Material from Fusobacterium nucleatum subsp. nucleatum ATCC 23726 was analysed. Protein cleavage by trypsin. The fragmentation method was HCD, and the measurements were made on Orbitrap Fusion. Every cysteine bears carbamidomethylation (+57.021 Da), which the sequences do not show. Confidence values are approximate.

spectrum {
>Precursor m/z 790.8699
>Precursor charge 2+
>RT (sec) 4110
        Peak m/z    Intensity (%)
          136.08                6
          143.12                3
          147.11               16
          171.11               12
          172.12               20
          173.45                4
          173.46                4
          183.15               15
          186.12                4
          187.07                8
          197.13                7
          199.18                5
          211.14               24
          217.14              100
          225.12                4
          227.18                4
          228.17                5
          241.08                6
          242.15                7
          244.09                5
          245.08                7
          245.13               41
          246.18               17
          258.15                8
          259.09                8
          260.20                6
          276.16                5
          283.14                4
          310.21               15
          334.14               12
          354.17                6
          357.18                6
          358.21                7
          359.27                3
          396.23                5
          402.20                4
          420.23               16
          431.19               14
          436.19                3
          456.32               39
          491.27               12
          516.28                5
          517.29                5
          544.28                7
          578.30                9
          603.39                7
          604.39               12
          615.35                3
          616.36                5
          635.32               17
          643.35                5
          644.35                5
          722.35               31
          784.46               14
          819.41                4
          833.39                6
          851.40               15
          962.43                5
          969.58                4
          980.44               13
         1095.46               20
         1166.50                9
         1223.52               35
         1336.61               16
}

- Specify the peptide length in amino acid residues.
  It contains 15 residues.

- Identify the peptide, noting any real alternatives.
  MILGADEESGSACLK
P(correct): 99%

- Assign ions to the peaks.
  * 147.11 = y1
* 260.20 = y2
* 420.23 = y3
* 491.27 = y4
* 578.30 = y5
* 635.32 = y6
* 722.35 = y7
* 851.40 = y8
* 980.44 = y9
* 1095.46 = y10
* 1166.50 = y11
* 1223.52 = y12
* 1336.61 = y13
* 245.13 = b2
* 358.21 = b3
* 833.39 = y8-H2O
* 962.43 = y9-H2O
* 217.14 = a2
* 143.12 = internal-LG-CO
* 171.11 = internal-LG
* 187.07 = internal-AD
* 199.18 = internal-IL-CO
* 227.18 = internal-IL
* 241.08 = internal-EE-H2O
* 242.15 = internal-LGA
* 244.09 = internal-GAD
* 245.08 = internal-DE
* 259.09 = internal-EE
* 357.18 = internal-LGAD

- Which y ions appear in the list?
  y1, y2, y3, y4, y5, y6, y7, y8, y9, y10, y11, y12 and y13.